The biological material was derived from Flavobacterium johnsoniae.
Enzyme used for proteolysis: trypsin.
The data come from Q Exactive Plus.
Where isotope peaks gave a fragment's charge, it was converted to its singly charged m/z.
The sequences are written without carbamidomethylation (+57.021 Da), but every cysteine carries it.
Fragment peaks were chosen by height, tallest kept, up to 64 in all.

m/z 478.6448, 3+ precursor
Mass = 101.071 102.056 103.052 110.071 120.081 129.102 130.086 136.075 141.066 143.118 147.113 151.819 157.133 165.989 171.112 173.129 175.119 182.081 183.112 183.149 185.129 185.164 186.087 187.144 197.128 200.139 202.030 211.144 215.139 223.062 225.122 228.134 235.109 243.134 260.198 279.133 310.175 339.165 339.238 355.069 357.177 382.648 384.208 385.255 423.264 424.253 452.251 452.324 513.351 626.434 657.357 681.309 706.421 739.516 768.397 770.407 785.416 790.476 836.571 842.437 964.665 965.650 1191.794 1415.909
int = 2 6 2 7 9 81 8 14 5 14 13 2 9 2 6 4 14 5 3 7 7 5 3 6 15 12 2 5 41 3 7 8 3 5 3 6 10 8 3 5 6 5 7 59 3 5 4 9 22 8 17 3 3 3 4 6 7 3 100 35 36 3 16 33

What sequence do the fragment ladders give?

Since the precursor at m/z 478.6448 has charge 3+, its neutral mass is 1432.913 Da.

y ladder, starting at 19.018 for water plus a proton, read from the C-terminus:
y1 175.119: +156.101 = R
y3 385.255: +210.136 = a mass that would fit L/I + P
y4 513.351: +128.096 = K
y5 626.434: +113.083 = L/I
y6 739.516: +113.082 = L/I
y7 836.571: +97.055 = P
y8 964.665: +128.094 = K
y10 1191.794: +227.129 = a mass that would fit A + R, or L/I + N, or Q + V
Gap from the last y ion to MH+: 242.13 = a mass that would fit E + L/I, or K + N

b ions read from the N-terminal end; the starting point is a proton (1.007):
b2 243.134: +242.127 = a mass that would fit E + L/I, or K + N
b3 357.177: +114.043 = N

b 357.177 plus y 964.665 differs from the neutral mass plus two protons by 113.09 = L/I

Partial sequence: [242.127]NLKPLLK[210.136]R. L is written for L/I.

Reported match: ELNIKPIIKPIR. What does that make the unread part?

Gap 242.127 -> EL (242.127)
Gap 210.136 -> PI (210.137)
Its calculated mass is 1432.913 Da, and the precursor gives 1432.913.

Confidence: confident, 99%
What each peak is: 102.06 [a(1)], 175.12 [y(1)], 183.15 [internal-PI-CO], 200.14 [internal-LN-CO], 211.14 [internal-PI], 215.14 [a(2)], 225.12 [b(2)-H2O], 228.13 [internal-LN], 243.13 [b(2)], 339.17 [b(3)-H2O], 339.24 [internal-IKP], 357.18 [b(3)], 385.26 [y(3)], 452.25 [b(4)-H2O], 452.32 [internal-IKPI], 513.35 [y(4)], 626.43 [y(5)], 739.52 [y(6)], 790.48 [b(7)-H2O], 836.57 [y(7)], 964.67 [y(8)], 1191.79 [y(10)]